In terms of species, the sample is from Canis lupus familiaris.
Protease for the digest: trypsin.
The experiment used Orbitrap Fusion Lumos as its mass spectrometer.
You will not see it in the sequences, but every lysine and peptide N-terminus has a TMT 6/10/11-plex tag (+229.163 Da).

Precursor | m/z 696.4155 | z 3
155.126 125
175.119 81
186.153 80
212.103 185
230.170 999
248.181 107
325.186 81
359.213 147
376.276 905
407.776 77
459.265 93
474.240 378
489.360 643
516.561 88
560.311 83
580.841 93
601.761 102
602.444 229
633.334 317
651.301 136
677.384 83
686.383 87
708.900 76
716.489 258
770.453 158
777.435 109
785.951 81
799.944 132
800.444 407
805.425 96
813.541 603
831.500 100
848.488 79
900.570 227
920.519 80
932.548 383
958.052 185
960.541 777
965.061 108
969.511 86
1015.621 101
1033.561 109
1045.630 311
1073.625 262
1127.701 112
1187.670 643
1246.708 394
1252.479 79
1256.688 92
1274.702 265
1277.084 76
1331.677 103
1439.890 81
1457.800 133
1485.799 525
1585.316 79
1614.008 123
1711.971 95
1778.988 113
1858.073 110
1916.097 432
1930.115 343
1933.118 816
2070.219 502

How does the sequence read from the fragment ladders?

The precursor has m/z 696.4155 and charge 3+, which gives a neutral mass of 2086.225 Da.

From the C-terminus, the y series, with water plus one proton (19.018) as its origin:
y1 376.276: +357.258 = K(+229.16)
y2 489.360: +113.084 = L/I
y3 602.444: +113.084 = L/I
y4 716.489: +114.045 = N
y5 813.541: +97.052 = P
y6 900.570: +87.029 = S
y8 1127.701: +227.131 = a gap consistent with A + R, or L/I + N, or Q + V
y10 1614.008: +486.307 = a gap consistent with E + K(+229.16)
Step from the last y ion to MH+: 473.22 = a gap consistent with D + E, after taking off the terminal +229.16

b series, read from the N-terminus, beginning at a proton (1.007):
b1 359.213: +358.206 = E with the terminal +229.16
b2 474.240: +115.027 = D
b3 831.500: +357.260 = K(+229.16)
b4 960.541: +129.041 = E
b5 1073.625: +113.084 = L/I
b6 1187.670: +114.045 = N
b7 1274.702: +87.032 = S
b9 1485.799: +211.097 = a gap consistent with N + P
b11 1711.971: +226.172 = maybe L/I + L/I
Final b -> MH+ less water: 357.25 = K(+229.16)

The spectrum matches EDKEINSPNLLK, whose calculated mass is 2086.224 Da. These steps cannot tell L from I.

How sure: almost certain
Fragment annotation:
- 212.103: internal PN
- 230.170: intact tag
- 325.186: internal PNL
- 359.213: b1
- 376.276: y1
- 474.240: b2
- 489.360: y2
- 602.444: y3
- 686.383: b8²⁺
- 716.489: y4
- 799.944: b10²⁺
- 813.541: y5
- 831.500: b3
- 900.570: y6
- 932.548: a4
- 960.541: b4
- 1045.630: a5
- 1073.625: b5
- 1127.701: y8
- 1187.670: b6
- 1246.708: a7
- 1256.688: b7-H2O
- 1274.702: b7
- 1457.800: a9
- 1485.799: b9
- 1614.008: y10
- 1711.971: b11